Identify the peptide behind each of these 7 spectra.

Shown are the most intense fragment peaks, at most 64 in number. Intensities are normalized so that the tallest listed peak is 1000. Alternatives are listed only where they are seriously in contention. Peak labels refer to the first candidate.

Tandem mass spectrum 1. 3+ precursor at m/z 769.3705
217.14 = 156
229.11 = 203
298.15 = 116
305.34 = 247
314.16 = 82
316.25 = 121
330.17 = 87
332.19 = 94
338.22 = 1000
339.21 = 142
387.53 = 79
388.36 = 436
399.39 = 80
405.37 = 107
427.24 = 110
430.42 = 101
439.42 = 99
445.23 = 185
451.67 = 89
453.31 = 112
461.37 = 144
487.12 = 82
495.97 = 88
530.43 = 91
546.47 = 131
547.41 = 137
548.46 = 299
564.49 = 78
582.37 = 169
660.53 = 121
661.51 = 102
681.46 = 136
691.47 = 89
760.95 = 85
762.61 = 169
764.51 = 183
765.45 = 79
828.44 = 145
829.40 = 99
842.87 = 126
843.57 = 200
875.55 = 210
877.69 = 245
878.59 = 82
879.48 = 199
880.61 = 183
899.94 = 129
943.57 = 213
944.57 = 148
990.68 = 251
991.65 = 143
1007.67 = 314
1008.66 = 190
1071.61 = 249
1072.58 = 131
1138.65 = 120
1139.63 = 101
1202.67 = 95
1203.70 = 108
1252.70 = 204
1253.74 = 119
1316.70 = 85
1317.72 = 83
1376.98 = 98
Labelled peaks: 338.22 = y2 +YR | 453.31 = y3 +D | 582.37 = y4 +E | 681.46 = y5 +V | 828.44 = y6 +M[Oxidation] | 943.57 = y7 +D | 1071.61 = y8 +Q | 1202.67 = y9 +M | 1316.70 = y10 +N | 229.11 = b2 +LD | 316.25 = b3 +S | 445.23 = b4 +E | 990.68 = b6 +LK[TMTpro] | 495.97 = b6++ | 564.49 = y4-H2O | 298.15 = b3-H2O | 427.24 = b4-H2O | 829.40 = y6 isotope | 944.57 = y7 isotope | 991.65 = b6 isotope | 1072.58 = y8 isotope | 1317.72 = y10 isotope
Proposed peptide: LDSELK[TMTpro]NMQDM[Oxidation]VEDYR, 99%
Calculated mass: 2305.0891 Da
Backbone bonds with an ion: 12 of 15
Taxon: Homo sapiens

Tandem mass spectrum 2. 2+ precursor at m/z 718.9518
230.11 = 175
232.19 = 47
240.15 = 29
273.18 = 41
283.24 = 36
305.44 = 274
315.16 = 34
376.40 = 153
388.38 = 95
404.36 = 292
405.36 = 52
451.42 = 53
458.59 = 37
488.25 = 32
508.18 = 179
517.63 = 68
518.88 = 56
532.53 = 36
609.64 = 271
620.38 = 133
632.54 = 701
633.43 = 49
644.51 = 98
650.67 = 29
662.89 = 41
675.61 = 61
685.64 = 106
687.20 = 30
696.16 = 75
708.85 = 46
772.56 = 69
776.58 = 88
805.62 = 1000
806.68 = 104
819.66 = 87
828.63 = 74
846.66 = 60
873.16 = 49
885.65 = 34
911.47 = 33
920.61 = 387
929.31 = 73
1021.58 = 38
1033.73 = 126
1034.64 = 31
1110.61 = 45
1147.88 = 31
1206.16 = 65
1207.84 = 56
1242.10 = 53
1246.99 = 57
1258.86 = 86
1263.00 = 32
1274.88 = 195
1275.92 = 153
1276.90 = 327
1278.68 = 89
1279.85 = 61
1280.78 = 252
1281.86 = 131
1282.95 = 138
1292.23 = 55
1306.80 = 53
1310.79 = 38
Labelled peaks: 451.42 = y1 +K[TMTpro] | 609.64 = y3 +TG | 805.62 = y5 +PV | 920.61 = y6 +D | 1033.73 = y7 +I | 404.36 = b1 +[TMTpro]-V | 632.54 = b3 +ID | 828.63 = b5 +PV | 376.40 = a1 | 405.36 = b1 isotope | 633.43 = b3 isotope | 806.68 = y5 isotope | 1034.64 = y7 isotope
Proposed peptide: [TMTpro]-VIDPVTGK[TMTpro], 99%
Calculated mass: 1435.8896 Da
Backbone bonds with an ion: 5 of 7
Taxon: Homo sapiens

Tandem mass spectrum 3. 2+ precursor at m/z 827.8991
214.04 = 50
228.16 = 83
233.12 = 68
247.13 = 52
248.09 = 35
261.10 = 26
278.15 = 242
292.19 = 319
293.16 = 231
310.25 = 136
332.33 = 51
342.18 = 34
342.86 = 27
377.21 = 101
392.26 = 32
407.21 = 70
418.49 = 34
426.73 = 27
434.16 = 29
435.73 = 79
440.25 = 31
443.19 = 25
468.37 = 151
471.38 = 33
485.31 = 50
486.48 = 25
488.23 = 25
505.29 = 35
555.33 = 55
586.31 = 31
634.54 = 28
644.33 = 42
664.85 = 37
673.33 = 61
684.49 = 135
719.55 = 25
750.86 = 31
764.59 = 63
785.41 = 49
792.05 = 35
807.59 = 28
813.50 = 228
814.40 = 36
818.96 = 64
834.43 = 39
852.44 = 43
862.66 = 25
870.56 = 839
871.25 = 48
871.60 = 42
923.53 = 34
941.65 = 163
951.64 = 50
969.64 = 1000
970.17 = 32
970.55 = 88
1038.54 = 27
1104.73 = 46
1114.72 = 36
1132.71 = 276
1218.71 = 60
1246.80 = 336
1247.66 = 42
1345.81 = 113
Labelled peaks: 310.25 = y2 +QY | 468.37 = b1 +[TMTpro]-Y | 555.33 = b2 +S | 684.49 = b3 +E | 813.50 = b4 +E | 870.56 = b5 +G | 969.64 = b6 +V | 1132.71 = b7 +Y | 1246.80 = b8 +N | 1345.81 = b9 +V | 292.19 = y2-H2O | 392.26 = y3-NH3 | 505.29 = y4-H2O | 852.44 = b5-H2O | 951.64 = b6-H2O | 1114.72 = b7-H2O | 941.65 = a6 | 1218.71 = a8 | 814.40 = b4 isotope | 1247.66 = b8 isotope
Proposed peptide: [TMTpro]-YSEEGVYNVQY, 99%
Calculated mass: 1653.7847 Da
Backbone bonds with an ion: 9 of 10
Taxon: Homo sapiens
Termini: one end was not made by the enzyme

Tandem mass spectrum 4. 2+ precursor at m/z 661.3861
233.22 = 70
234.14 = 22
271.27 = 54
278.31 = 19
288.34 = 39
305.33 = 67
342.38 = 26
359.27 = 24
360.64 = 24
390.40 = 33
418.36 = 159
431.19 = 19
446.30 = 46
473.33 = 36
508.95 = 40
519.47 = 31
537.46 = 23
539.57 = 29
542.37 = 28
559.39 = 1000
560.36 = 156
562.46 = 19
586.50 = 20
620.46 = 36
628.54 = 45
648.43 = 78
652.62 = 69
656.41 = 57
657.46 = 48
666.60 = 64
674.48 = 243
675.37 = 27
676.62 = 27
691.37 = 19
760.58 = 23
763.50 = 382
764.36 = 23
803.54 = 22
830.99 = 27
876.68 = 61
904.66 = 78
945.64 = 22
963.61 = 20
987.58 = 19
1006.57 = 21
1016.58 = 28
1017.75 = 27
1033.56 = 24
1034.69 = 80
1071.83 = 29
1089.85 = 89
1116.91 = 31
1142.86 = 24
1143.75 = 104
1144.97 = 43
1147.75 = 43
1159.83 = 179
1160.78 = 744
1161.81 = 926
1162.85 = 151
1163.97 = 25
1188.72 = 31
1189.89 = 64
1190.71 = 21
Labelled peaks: 288.34 = y2 +LR | 359.27 = y3 +A | 446.30 = y4 +S | 559.39 = y5 +L | 674.48 = y6 +N[Deamidated] | 803.54 = y7 +E | 904.66 = y8 +T | 418.36 = b1 +[TMTpro]-L | 519.47 = b2 +T | 648.43 = b3 +E | 763.50 = b4 +N[Deamidated] | 876.68 = b5 +L | 963.61 = b6 +S | 1034.69 = b7 +A | 1147.75 = b8 +L | 342.38 = y3-NH3 | 542.37 = y5-NH3 | 656.41 = y6-H2O | 945.64 = b6-H2O | 1016.58 = b7-H2O | 390.40 = a1 | 620.46 = a3 | 560.36 = y5 isotope | 675.37 = y6 isotope | 764.36 = b4 isotope
Proposed peptide: [TMTpro]-LTEN[Deamidated]LSALR, 99%
Calculated mass: 1320.7574 Da
Backbone bonds with an ion: 8 of 8
Taxon: Homo sapiens

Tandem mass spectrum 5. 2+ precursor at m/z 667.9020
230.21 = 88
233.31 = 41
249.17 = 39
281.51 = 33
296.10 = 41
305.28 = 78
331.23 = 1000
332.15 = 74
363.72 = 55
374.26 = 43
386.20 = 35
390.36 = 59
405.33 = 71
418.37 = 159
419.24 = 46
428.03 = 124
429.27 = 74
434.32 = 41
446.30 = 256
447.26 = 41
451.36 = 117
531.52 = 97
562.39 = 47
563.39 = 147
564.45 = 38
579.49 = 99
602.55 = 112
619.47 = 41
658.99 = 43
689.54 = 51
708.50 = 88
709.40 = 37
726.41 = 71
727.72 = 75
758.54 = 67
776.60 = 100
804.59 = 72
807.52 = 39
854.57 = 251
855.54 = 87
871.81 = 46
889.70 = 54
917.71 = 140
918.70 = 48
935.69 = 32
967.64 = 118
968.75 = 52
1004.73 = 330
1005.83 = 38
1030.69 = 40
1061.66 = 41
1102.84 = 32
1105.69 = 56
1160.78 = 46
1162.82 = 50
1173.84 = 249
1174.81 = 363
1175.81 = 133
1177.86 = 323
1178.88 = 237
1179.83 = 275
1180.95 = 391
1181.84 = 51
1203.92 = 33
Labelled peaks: 331.23 = y3 +GVR | 446.30 = y4 +N[Deamidated] | 804.59 = y8 | 917.71 = y9 +L | 418.37 = b1 +[TMTpro]-L | 531.52 = b2 +L | 602.55 = b3 +A | 689.54 = b4 +S | 776.60 = b5 +S | 889.70 = b6 +I | 1004.73 = b7 +N[Deamidated] | 1061.66 = b8 +G | 1160.78 = b9 +V | 758.54 = b5-H2O | 871.81 = b6-H2O | 390.36 = a1 | 658.99 = precursor-H2O++ | 419.24 = b1 isotope | 447.26 = y4 isotope | 918.70 = y9 isotope | 1005.83 = b7 isotope
Proposed peptide: [TMTpro]-LLASSIN[Deamidated]GVR, 99%
Calculated mass: 1333.7890 Da
Backbone bonds with an ion: 9 of 9
Taxon: Homo sapiens

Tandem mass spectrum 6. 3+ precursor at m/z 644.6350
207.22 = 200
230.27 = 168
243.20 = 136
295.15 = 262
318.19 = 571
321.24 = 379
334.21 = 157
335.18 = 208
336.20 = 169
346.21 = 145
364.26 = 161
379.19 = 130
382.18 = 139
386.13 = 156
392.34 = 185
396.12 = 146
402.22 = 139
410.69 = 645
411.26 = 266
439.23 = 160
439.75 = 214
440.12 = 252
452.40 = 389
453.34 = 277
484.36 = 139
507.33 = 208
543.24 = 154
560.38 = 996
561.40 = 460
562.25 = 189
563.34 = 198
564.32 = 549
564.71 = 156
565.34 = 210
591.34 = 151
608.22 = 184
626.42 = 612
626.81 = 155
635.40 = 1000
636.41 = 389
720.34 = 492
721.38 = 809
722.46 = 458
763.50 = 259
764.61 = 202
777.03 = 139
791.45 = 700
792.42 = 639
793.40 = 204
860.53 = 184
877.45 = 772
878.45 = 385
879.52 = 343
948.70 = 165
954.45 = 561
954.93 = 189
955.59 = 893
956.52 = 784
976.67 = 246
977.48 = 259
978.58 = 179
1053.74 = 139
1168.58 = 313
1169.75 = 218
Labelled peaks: 335.18 = y2 +C[Carbamidomethyl]R | 560.38 = y4 +PQ | 720.34 = y5 +C[Carbamidomethyl] | 791.45 = y6 +A | 954.45 = y7 +Y | 392.34 = b1 +[TMTpro]-S | 507.33 = b2 +D | 564.32 = b3 +G | 635.40 = b4 +A | 763.50 = b5 +Q | 877.45 = b7 +GG | 439.23 = b7++ | 976.67 = b8 +V | 543.24 = y4-NH3 | 364.26 = a1 | 318.19 = y2-NH3 or b4++ | 561.40 = y4 isotope | 636.41 = b4 isotope
Proposed peptide: [TMTpro]-SDGAQGGVYAC[Carbamidomethyl]PQC[Carbamidomethyl]R with an M+2 precursor, 99%
Calculated mass: 1928.8794 Da
Backbone bonds with an ion: 11 of 14
Taxon: Homo sapiens

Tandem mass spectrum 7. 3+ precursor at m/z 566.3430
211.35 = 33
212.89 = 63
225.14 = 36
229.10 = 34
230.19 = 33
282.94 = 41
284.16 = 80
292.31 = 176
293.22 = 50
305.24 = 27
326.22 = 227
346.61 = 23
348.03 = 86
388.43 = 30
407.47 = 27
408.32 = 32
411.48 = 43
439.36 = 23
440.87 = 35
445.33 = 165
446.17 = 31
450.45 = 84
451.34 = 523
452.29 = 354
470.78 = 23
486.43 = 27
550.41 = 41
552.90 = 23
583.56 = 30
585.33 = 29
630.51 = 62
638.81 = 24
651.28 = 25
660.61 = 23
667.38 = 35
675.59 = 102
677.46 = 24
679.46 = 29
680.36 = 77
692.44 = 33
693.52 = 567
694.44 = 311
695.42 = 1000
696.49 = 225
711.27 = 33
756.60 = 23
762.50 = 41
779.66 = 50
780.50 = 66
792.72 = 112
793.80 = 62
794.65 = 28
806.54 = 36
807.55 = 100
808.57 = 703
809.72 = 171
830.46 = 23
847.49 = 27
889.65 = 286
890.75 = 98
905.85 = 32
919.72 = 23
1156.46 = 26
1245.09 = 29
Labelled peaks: 451.34 = y1 +K[TMTpro] | 693.52 = y3 +EL | 792.72 = y4 +V | 889.65 = y5 +P | 445.33 = y5++ | 284.16 = b2++ +[TMTpro]-FN[Deamidated] | 695.42 = b3 +Q | 808.57 = b4 +L | 675.59 = y3-H2O | 550.41 = b2-NH3 | 677.46 = b3-H2O | 667.38 = a3 | 694.44 = y3 isotope | 696.49 = b3 isotope | 793.80 = y4 isotope | 809.72 = b4 isotope | 890.75 = y5 isotope
Proposed peptide: [TMTpro]-FN[Deamidated]QLPVELK[TMTpro], 90%; or [TMTpro]-FNQ[Deamidated]LPVELK[TMTpro], 5%
These differ only in where the modification sits.
Calculated mass: 1696.0057 Da
Backbone bonds with an ion: 6 of 8
Taxon: Homo sapiens

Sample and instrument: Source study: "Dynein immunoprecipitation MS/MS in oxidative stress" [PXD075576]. Sample from Homo sapiens. The digest was prepared with trypsin. Instrument = Orbitrap Eclipse; fragmentation = HCD. Fragment masses are of low resolution, good to about 0.5 m/z.